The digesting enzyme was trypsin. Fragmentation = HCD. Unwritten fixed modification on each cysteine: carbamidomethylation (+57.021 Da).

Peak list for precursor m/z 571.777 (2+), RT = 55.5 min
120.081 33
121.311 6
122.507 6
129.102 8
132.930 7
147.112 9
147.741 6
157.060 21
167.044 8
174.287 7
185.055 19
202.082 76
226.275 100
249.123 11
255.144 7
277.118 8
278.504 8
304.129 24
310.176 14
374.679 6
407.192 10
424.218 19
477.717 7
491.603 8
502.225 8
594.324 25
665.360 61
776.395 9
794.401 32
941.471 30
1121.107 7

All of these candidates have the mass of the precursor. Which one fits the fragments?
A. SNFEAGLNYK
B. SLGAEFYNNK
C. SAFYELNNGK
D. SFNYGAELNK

A, sequence SNFEAGLNYK. Counting the matched b and y ions gives 8 for A, 1 for B, 1 for C and 2 for D.

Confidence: firm, 99%
What each peak is: imm. F (120.081), y1-H2O (129.102), y1 (147.112), b2-NH3 (185.055), b2 (202.082), FE-CO internal (249.123), FE internal (277.118), y2 (310.176), y3-NH3 (407.192), y3 (424.218), y5 (594.324), y6 (665.360), y7-H2O (776.395), y7 (794.401), y8 (941.471)